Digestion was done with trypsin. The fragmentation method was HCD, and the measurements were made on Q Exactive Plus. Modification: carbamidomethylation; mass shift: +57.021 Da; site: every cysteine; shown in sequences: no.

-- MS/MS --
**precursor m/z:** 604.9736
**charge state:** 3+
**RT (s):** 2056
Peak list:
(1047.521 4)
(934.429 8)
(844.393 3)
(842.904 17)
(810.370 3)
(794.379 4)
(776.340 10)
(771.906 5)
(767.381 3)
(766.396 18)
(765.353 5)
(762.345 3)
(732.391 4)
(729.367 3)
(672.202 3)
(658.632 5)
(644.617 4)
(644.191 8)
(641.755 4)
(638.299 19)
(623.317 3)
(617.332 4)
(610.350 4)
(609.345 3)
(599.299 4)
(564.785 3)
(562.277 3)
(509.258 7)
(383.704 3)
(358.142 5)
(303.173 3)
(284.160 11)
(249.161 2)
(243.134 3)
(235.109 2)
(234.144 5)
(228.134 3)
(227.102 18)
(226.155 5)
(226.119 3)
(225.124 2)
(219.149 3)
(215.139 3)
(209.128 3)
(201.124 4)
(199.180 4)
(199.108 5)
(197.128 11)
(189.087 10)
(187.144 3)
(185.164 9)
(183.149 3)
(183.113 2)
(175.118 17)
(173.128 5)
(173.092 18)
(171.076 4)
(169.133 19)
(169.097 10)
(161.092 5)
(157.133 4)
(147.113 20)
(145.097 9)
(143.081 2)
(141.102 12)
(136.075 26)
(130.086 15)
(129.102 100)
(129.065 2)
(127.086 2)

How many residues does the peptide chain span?
Its length is 16 residues.

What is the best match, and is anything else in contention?
KPEMFETAIKESTSSK (firm)

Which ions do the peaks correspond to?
[(147.113, "y1"), (234.144, "y2"), (161.092, "y3 2+"), (509.258, "y5"), (638.299, "y6"), (766.396, "y7"), (383.704, "y7 2+"), (794.379, "y14 2+"), (842.904, "y15 2+"), (562.277, "y15 3+"), (226.155, "b2"), (762.345, "b6"), (934.429, "b8"), (1047.521, "b9"), (129.102, "y1-H2O"), (130.086, "y1-NH3"), (209.128, "b2-NH3"), (169.097, "b3-H2O 2+"), (235.109, "b4-NH3 2+"), (599.299, "parent-NH3 3+"), (358.142, "int(PEM)")]